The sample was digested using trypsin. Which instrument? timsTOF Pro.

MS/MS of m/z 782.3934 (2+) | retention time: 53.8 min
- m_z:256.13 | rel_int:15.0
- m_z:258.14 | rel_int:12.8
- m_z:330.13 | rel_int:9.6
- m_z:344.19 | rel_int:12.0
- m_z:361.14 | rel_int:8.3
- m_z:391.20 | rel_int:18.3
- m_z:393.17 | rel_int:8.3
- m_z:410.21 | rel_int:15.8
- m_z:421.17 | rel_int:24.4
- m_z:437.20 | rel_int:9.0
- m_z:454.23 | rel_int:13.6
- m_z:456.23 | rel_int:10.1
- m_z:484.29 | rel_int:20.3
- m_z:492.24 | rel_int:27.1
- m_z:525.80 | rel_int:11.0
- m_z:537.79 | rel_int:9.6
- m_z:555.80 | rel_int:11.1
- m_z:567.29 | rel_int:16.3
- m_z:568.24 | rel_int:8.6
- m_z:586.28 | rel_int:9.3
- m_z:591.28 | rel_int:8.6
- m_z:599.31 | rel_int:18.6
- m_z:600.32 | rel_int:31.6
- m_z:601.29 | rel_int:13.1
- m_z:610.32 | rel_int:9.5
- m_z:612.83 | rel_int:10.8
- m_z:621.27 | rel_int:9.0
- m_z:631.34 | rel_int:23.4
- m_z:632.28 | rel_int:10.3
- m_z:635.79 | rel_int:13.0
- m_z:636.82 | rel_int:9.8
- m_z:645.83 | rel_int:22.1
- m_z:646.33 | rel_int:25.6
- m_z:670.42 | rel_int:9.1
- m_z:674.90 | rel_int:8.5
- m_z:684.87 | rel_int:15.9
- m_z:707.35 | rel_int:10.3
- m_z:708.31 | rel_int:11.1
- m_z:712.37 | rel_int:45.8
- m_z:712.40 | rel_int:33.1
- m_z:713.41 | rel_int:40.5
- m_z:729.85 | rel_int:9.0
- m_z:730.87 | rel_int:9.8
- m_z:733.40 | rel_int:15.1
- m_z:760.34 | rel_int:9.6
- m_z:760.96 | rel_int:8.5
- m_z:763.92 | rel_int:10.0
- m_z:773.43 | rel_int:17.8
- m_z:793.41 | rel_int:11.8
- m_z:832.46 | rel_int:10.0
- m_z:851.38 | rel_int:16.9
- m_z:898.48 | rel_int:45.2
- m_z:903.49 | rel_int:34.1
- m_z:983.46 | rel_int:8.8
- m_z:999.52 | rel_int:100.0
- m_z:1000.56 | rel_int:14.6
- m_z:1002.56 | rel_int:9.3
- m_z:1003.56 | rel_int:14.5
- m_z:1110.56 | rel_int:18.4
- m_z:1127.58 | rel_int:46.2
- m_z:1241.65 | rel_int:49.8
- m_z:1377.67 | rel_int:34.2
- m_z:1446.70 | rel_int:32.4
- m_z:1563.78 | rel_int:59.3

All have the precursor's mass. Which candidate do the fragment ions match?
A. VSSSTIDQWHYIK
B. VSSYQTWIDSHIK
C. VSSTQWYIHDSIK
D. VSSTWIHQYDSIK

B, sequence VSSYQTWIDSHIK.

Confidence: very high
Matched peaks:
  256.13 b3-H2O
  393.17 int YQT
  437.20 b4
  484.29 y4
  599.31 y5
  636.82 y10-H2O++
  645.83 y10++
  646.33 y10++ isotope
  712.40 y6
  898.48 y7
  999.52 y8
  1110.56 y9-NH3
  1127.58 y9
  1377.67 y11
  1446.70 y12-H2O
  1563.78 parent